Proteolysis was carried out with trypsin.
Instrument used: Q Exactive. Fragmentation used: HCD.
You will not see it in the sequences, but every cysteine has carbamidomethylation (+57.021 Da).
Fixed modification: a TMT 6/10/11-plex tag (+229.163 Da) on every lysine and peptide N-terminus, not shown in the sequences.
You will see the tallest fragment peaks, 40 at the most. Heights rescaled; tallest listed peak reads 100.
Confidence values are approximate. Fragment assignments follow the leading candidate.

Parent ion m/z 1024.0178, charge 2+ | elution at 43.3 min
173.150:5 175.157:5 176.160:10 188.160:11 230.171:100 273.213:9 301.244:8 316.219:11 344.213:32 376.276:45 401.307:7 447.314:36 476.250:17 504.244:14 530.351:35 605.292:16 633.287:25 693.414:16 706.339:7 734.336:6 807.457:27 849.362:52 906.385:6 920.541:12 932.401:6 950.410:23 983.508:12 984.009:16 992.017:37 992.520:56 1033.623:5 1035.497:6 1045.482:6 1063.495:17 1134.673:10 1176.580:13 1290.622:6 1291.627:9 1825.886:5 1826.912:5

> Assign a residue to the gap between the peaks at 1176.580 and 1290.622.
The peaks are 114.042 apart, matching asparagine (N) with residue mass 114.043.

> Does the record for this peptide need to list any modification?
Yes. Mods: oxidation on M11.

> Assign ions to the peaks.
m/z 230.171: tag ion
m/z 316.219: a1
m/z 344.213: b1
m/z 376.276: y1
m/z 447.314: y2
m/z 476.250: a2
m/z 504.244: b2
m/z 530.351: y3-CH4SO
m/z 605.292: a3
m/z 633.287: b3
m/z 693.414: y4-CH4SO
m/z 706.339: a4
m/z 734.336: b4
m/z 807.457: y5-CH4SO
m/z 849.362: b5
m/z 920.541: y6-CH4SO
m/z 932.401: b6-H2O
m/z 950.410: b6
m/z 992.017: precursor-CH4SO 2+
m/z 992.520: precursor-CH4SO 2+ isotope
m/z 1033.623: y7-CH4SO
m/z 1035.497: a7
m/z 1045.482: b7-H2O
m/z 1063.495: b7
m/z 1134.673: y8-CH4SO
m/z 1176.580: b8
m/z 1290.622: b9
m/z 1291.627: b9 isotope

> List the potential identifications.
NCETDTLINYM(+15.99)AK 99%